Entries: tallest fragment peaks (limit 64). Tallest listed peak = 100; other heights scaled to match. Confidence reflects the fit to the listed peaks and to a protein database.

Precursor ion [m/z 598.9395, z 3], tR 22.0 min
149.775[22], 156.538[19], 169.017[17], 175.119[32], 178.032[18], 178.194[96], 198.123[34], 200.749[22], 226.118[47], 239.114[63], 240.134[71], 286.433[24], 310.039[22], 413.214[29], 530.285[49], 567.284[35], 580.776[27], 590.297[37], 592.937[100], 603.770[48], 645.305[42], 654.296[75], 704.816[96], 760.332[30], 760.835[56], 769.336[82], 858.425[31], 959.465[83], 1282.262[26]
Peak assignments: y1+ +R 175.119; y4+ +HFA 530.285; y5+ +D 645.305; y10++ 603.770; y11++ +T 654.296; y12++ +T 704.816; y13++ +E 769.336; y13-H2O++ 760.332; y13-NH3++ 760.835; b2-H2O+ 240.134; p-H2O+++ 592.937
Peptide candidates:
#1 EKETTGESC(+57.02)KDHFAR 99%
Modifications: carbamidomethylation on C9 | Formula: C73H115N23O28S | Calculated mass: 1793.8003 Da | Matched intensity: 51% | Backbone bonds with an ion: 7 of 14 | Organism: Homo sapiens

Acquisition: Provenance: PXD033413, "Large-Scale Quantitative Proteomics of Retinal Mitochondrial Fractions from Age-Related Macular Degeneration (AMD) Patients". Sample species: Homo sapiens. The peptides come from proteins digested with trypsin. The peptides were measured on Orbitrap Fusion Lumos.